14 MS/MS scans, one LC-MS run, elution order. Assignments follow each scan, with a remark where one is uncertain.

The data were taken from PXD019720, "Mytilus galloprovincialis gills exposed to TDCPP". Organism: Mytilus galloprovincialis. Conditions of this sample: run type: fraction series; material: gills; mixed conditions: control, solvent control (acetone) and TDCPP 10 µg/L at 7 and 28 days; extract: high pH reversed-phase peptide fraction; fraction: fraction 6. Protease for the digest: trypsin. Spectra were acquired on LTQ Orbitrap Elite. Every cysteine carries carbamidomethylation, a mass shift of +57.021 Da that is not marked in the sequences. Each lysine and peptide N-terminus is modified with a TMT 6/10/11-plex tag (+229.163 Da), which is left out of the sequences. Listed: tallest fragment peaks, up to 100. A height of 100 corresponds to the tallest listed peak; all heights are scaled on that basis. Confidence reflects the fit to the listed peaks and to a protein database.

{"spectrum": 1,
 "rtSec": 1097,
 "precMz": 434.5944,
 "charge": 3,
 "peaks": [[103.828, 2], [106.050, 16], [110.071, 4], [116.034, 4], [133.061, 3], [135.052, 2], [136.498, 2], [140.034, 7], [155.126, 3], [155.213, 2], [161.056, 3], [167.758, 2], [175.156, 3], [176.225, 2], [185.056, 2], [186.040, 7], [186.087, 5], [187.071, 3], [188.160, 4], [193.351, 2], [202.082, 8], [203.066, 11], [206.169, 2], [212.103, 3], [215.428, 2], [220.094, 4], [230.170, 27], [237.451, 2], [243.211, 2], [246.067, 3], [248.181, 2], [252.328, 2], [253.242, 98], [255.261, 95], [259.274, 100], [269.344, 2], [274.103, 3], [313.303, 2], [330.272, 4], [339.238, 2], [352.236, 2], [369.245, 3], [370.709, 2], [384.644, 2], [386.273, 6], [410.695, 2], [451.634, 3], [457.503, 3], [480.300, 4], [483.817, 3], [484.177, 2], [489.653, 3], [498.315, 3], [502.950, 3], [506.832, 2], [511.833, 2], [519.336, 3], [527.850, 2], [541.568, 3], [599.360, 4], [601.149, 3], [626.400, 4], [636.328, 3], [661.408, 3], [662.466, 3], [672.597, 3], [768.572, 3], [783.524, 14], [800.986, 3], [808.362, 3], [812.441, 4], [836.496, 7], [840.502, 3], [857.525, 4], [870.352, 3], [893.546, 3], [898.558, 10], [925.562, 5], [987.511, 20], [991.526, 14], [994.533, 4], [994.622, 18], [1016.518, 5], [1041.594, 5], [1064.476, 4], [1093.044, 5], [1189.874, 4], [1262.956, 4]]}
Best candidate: RKGPNANS (35%)
Neutral mass: 1300.761 Da
Ions assigned: 230.170 intact tag; 994.622 b5-NH3; 106.050 y1; 783.524 b3-NH3; 203.066 y2-NH3; 202.082 y2-H2O; 386.273 b1; 220.094 y2; 274.103 y3-NH3

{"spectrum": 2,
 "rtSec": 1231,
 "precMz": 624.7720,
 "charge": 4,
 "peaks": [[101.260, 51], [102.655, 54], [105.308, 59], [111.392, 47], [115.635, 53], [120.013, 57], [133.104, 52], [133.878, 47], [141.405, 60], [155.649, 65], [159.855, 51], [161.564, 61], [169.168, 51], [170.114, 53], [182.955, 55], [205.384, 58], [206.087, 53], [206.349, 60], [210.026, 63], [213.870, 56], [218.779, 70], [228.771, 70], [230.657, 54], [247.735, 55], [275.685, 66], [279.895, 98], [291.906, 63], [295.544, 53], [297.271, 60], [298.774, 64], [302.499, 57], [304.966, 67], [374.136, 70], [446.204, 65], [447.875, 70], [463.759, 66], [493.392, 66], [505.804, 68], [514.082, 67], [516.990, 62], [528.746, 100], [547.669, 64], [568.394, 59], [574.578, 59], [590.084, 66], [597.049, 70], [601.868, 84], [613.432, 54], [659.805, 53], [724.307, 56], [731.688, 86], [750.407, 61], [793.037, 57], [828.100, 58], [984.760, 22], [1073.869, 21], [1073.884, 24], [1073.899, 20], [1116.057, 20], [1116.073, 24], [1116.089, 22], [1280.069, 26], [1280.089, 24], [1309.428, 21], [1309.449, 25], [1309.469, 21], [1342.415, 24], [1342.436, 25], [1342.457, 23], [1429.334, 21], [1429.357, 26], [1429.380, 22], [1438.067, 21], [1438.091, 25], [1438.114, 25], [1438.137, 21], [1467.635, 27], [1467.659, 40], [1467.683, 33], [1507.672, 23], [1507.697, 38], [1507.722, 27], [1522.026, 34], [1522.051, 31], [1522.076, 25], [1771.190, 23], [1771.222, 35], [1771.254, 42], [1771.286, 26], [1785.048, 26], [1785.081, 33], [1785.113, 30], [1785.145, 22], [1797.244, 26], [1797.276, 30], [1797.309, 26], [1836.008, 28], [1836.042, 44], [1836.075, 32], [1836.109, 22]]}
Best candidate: not identified
Neutral mass: 2495.059 Da

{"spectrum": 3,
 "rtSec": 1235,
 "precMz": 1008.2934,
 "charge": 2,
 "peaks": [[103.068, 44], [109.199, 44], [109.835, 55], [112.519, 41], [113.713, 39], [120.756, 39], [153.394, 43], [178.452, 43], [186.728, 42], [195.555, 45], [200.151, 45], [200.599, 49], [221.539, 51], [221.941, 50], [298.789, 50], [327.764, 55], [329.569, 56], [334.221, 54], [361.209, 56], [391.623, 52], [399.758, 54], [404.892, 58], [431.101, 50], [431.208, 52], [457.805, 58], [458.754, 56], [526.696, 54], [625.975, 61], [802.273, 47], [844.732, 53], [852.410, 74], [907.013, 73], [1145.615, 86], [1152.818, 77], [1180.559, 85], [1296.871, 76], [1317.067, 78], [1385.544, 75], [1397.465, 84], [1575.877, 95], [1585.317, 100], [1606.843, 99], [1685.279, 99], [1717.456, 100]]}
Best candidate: none found
Neutral mass: 2014.572 Da

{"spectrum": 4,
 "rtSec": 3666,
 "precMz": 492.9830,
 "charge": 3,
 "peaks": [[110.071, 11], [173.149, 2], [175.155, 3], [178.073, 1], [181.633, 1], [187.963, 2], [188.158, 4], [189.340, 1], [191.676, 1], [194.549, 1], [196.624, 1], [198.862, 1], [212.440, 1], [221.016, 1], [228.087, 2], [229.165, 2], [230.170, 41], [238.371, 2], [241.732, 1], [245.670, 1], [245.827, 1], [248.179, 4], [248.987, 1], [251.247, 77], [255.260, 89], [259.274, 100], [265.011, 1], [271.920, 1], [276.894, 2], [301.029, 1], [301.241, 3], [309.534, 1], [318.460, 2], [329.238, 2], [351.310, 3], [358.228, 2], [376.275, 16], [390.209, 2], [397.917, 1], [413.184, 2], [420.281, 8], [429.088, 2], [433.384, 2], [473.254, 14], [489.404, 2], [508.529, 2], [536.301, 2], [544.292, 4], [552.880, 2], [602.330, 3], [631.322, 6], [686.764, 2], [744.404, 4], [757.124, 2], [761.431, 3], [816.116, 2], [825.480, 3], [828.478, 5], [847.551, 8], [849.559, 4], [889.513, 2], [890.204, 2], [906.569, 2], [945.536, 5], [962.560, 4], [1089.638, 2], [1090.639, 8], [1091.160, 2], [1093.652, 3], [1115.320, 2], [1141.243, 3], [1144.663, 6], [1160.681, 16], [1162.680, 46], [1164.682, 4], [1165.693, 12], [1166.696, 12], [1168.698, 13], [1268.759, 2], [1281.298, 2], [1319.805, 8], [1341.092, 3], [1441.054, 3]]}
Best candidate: GADASLKK (85%)
Elemental formula: C57[13C]12H120N13[15N]3O18
Precursor error: -0.6 ppm
Explained intensity: 14%
Species: Mytilus galloprovincialis
Neutral mass: 1475.927 Da
Residues whose order the peaks leave open: G1-A2
Ions assigned: 230.170 intact tag; 376.275 y1; 473.254 b3; 631.322 b5; 744.404 b6; 544.292 b4; 358.228 b2

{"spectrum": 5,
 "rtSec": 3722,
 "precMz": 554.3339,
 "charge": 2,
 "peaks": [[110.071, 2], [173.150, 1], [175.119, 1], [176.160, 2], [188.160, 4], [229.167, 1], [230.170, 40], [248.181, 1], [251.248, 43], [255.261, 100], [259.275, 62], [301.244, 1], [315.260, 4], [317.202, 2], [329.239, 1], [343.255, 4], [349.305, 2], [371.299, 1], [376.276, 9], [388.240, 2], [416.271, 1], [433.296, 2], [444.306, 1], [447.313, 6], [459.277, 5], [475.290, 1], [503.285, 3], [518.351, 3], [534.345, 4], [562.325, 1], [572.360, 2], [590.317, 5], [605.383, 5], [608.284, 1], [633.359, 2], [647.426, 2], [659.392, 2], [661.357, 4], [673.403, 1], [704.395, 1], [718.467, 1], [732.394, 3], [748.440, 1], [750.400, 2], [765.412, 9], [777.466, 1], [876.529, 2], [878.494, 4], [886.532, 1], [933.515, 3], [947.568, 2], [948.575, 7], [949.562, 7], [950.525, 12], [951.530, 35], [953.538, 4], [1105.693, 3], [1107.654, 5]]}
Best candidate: VGM(ox)GAAK (55%)
Neutral mass: 1106.653 Da
Ions assigned: 230.170 intact tag; 376.276 y1; 447.313 y2; 590.317 b4; 661.357 b5; 518.351 y3; 732.394 b6; 633.359 a5; 301.244 a1; 562.325 a4; 704.395 a6; 329.239 b1

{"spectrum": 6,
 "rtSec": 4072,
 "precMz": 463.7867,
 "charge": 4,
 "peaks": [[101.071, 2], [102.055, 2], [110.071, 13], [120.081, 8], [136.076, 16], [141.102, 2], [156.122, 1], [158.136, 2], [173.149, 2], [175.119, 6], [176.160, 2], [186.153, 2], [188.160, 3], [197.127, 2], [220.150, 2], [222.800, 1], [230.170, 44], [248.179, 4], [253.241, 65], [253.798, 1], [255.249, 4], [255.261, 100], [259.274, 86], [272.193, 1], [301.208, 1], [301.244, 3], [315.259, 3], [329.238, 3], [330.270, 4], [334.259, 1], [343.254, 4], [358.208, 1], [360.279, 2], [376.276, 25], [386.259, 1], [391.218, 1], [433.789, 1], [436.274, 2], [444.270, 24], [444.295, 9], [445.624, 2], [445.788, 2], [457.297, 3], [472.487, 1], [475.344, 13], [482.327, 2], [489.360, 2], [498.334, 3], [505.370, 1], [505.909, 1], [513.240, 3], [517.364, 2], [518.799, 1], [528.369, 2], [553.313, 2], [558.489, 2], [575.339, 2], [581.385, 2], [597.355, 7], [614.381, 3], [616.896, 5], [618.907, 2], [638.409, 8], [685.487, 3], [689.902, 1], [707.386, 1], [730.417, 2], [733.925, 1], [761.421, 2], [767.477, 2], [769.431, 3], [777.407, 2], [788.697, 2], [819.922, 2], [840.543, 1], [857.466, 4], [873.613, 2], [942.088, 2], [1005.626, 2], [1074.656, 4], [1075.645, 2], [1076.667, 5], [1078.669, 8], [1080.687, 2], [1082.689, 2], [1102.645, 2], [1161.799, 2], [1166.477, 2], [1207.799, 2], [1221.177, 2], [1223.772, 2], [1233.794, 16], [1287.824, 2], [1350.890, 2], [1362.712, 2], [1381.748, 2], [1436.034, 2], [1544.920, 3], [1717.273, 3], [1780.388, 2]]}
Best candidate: LRDQDKYVK (90%)
Elemental formula: C75[13C]12H145N18[15N]3O22
Precursor error: -0.5 ppm
Explained intensity: 22%
Species: Mytilus galloprovincialis
Neutral mass: 1851.118 Da
Residues whose order the peaks leave open: R2-D3, Q4-D5
Ions assigned: 230.170 intact tag; 376.276 y1; 136.076 imm(Y); 475.344 y2; 638.409 y3; 597.355 b3-NH3; 857.466 b5; 343.254 b1; 498.334 y4^2; 614.381 b3; 315.259 a1; 730.417 b8-NH3^2; 482.327 b2-NH3; 101.071 imm(Q)

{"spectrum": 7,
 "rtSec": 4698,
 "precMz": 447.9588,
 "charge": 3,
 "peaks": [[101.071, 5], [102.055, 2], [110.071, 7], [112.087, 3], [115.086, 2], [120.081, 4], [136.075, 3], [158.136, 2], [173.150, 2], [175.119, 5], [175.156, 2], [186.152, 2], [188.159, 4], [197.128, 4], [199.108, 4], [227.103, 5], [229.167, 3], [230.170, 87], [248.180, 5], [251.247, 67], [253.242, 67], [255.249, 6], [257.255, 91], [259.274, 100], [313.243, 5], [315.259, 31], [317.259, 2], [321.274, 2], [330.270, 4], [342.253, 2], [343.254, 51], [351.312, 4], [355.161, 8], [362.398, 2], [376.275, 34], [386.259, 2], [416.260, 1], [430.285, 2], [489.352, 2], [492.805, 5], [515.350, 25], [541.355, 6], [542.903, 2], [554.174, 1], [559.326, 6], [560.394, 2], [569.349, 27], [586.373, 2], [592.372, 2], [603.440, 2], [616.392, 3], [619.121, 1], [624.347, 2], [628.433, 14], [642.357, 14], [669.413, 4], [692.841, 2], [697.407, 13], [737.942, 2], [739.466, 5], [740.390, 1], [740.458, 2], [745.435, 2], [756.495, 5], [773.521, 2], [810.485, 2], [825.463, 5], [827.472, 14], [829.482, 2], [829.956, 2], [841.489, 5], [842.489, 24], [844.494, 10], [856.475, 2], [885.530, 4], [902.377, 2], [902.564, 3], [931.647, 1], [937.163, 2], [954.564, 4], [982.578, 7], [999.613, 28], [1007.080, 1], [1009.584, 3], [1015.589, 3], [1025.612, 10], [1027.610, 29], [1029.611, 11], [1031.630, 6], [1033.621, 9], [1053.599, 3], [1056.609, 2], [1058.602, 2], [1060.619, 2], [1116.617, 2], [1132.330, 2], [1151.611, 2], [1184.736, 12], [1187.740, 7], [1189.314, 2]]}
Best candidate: IPEQIRK (90%)
Elemental formula: C55[13C]8H110N14[15N]2O15
Precursor error: +0.0 ppm
Explained intensity: 36%
Species: Mytilus galloprovincialis
Neutral mass: 1340.855 Da
Residues whose order the peaks leave open: none
Ions assigned: 230.170 intact tag; 343.254 b1; 376.275 y1; 315.259 a1; 999.613 y6; 569.349 b3; 515.350 y2-NH3; 628.433 y3-NH3; 697.407 b4; 355.161 internal PEQ; 541.355 a3; 101.071 imm(Q); 756.495 y4-NH3; 885.530 y5-NH3; 669.413 a4; 112.087 imm(R-NH3); 902.564 y5; 624.347 internal PEQIR; 773.521 y4; 102.055 imm(E); 810.485 b5

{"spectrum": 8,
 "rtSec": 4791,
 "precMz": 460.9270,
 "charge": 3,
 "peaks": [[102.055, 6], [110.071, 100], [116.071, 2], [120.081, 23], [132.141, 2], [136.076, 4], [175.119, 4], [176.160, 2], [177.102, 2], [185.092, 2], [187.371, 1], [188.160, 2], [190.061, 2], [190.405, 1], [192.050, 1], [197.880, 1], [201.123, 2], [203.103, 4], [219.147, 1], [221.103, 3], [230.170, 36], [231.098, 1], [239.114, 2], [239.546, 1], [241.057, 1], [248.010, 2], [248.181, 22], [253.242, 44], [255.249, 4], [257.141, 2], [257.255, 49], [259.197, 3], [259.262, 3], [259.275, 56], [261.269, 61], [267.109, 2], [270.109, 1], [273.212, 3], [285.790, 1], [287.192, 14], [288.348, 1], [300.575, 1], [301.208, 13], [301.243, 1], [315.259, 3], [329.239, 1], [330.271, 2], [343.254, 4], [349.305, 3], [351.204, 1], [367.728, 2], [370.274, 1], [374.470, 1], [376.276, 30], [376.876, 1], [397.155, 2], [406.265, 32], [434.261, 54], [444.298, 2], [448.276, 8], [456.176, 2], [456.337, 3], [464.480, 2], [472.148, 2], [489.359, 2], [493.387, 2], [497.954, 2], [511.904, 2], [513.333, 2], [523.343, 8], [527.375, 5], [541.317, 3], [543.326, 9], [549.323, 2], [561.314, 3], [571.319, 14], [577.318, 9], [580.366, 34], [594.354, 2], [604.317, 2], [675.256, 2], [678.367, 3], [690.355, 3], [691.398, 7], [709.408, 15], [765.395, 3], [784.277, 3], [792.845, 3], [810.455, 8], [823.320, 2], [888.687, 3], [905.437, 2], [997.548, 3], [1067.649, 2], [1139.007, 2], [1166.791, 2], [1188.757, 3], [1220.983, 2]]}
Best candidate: none found
Neutral mass: 1379.759 Da

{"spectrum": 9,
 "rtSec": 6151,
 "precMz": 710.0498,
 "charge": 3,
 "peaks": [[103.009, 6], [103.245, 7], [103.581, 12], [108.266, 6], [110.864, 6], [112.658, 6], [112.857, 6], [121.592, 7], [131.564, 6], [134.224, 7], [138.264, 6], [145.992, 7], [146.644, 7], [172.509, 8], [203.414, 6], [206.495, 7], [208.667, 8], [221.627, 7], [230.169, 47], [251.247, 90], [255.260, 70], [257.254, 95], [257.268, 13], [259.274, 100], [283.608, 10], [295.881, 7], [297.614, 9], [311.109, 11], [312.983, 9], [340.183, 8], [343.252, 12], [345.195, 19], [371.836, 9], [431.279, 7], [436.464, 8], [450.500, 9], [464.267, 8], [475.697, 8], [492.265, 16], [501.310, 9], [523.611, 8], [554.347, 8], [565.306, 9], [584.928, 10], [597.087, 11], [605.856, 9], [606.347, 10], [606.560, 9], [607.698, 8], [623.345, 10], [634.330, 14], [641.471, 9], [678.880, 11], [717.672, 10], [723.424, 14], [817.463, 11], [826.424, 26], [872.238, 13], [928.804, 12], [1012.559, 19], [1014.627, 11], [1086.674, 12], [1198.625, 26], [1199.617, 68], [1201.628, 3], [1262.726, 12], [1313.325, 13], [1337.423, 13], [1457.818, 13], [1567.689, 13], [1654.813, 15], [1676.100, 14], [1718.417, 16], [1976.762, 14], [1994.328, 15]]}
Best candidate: no reliable match
Neutral mass: 2127.128 Da

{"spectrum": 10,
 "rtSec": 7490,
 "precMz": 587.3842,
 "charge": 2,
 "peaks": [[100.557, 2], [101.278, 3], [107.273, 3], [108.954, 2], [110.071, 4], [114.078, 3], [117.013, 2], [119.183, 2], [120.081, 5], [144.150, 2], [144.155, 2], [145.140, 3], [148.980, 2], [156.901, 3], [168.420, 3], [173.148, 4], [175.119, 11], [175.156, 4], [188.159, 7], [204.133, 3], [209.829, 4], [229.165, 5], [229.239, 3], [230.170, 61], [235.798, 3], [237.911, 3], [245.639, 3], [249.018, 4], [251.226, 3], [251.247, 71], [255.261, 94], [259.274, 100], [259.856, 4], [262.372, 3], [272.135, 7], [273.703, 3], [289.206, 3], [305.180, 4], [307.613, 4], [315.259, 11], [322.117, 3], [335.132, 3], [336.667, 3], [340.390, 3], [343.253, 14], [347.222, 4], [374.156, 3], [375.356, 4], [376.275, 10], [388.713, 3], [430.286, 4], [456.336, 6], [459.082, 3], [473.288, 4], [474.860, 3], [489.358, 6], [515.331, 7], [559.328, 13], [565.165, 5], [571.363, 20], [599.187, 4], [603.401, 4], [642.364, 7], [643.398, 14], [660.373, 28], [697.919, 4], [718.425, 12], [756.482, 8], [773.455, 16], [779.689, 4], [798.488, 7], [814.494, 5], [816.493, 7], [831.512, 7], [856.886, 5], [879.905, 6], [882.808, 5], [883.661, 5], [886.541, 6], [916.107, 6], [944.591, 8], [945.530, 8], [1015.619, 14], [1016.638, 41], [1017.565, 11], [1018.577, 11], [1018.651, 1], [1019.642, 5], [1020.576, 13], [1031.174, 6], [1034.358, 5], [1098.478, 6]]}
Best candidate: unidentified
Neutral mass: 1172.754 Da
Some peaks fit a peptide that may have been co-isolated: SLETLLNR/2 at m/z 587.85, with 175.119 y1; 430.286 b2; 515.331 y4; 559.328 b3; 660.373 b4; 773.455 b5; 886.541 b6

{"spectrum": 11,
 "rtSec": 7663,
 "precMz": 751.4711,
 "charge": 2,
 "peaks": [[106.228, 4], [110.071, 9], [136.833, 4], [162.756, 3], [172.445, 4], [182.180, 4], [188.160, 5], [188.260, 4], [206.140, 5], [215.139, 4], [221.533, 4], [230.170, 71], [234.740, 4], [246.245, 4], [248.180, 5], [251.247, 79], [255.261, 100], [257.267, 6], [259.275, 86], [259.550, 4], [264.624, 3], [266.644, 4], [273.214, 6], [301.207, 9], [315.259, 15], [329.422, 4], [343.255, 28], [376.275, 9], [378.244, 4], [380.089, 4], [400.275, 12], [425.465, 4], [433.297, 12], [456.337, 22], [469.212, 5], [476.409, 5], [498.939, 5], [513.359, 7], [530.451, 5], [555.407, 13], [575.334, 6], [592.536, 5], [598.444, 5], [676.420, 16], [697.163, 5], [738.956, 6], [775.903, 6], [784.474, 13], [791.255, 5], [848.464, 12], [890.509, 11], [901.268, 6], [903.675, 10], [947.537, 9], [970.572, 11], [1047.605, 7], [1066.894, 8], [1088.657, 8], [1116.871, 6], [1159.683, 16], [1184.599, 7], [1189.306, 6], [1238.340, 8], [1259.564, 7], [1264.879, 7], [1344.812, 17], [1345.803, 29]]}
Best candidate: IIVVGDSGVGK (95%)
Elemental formula: C62[13C]8H122N14[15N]2O19
Precursor error: -0.3 ppm
Explained intensity: 28%
Species: Mytilus galloprovincialis
Neutral mass: 1500.928 Da
Residues whose order the peaks leave open: G5-D6, S7-G8
Ions assigned: 230.170 intact tag; 343.255 b1; 456.337 b2; 1159.683 y10; 676.420 y5; 315.259 a1; 555.407 b3; 848.464 y7; 433.297 y2; 970.572 b8; 947.537 y8; 376.275 y1

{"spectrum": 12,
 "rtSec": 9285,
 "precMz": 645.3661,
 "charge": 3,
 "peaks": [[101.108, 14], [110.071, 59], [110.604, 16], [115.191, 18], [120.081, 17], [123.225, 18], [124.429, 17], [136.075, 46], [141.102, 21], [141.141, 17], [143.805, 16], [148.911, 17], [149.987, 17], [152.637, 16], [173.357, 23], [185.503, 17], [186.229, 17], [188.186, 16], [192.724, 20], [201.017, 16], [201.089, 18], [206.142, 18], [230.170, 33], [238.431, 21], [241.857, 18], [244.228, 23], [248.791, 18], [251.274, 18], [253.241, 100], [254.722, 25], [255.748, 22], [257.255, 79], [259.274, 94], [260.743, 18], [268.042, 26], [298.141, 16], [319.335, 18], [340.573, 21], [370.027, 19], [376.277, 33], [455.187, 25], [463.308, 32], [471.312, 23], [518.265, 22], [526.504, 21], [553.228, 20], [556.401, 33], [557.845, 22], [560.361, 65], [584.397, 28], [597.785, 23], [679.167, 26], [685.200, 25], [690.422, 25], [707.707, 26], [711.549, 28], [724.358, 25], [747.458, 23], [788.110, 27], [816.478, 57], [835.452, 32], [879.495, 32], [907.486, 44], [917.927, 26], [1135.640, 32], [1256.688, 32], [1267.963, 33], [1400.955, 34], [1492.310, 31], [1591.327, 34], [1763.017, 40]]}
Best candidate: LQLYCLPAADPSK (85%)
Elemental formula: C82[13C]8H146N18[15N]2O24S
Precursor error: +0.8 ppm
Explained intensity: 20%
Species: Mytilus galloprovincialis
Neutral mass: 1933.076 Da
Residues whose order the peaks leave open: L1-Q2, L6-D10
Ions assigned: 560.361 y3; 136.075 imm(Y); 907.486 b5; 556.401 a3; 230.170 intact tag; 376.277 y1; 463.308 y2; 879.495 a5; 584.397 b3; 471.312 b2; 747.458 b4

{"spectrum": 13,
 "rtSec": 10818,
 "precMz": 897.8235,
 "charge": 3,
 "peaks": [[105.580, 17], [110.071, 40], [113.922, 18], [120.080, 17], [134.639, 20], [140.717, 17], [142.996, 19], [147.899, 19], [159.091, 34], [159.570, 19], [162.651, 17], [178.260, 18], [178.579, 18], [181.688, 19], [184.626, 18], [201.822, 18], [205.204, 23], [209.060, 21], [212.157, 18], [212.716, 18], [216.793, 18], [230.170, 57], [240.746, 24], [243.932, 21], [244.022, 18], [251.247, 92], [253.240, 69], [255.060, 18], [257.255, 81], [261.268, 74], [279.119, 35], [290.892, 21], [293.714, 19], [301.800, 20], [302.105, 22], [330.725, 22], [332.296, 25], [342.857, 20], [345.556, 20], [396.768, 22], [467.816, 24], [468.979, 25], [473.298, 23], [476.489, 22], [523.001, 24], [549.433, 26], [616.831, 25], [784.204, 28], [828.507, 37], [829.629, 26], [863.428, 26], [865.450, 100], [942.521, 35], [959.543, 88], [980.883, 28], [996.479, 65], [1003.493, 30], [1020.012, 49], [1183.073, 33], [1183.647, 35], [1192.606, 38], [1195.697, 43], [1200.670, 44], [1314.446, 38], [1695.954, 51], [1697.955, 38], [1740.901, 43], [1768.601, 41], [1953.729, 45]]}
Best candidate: ELYTEMPVLWLQPESNRK (35%)
Neutral mass: 2690.449 Da
Ions assigned: 865.450 b5; 959.543 y6; 996.479 b6; 230.170 intact tag; 1695.954 y12; 1200.670 y8; 1192.606 b8; 942.521 y6-NH3; 1183.647 y8-NH3; 159.091 imm(W)

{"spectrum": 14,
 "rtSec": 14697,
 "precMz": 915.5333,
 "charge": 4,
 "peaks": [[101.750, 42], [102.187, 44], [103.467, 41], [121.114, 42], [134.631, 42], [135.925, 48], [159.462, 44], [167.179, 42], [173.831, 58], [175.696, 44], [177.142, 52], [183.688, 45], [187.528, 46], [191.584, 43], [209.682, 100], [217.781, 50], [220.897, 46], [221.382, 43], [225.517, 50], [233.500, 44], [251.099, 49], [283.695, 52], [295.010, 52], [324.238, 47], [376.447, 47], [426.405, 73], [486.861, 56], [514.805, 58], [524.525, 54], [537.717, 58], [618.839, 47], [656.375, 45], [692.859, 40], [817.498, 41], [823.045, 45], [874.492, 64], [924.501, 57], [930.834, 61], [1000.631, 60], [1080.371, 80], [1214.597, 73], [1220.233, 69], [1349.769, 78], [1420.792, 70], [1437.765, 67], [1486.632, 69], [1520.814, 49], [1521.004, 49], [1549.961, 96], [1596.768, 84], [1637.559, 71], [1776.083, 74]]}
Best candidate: unidentified
Neutral mass: 3658.104 Da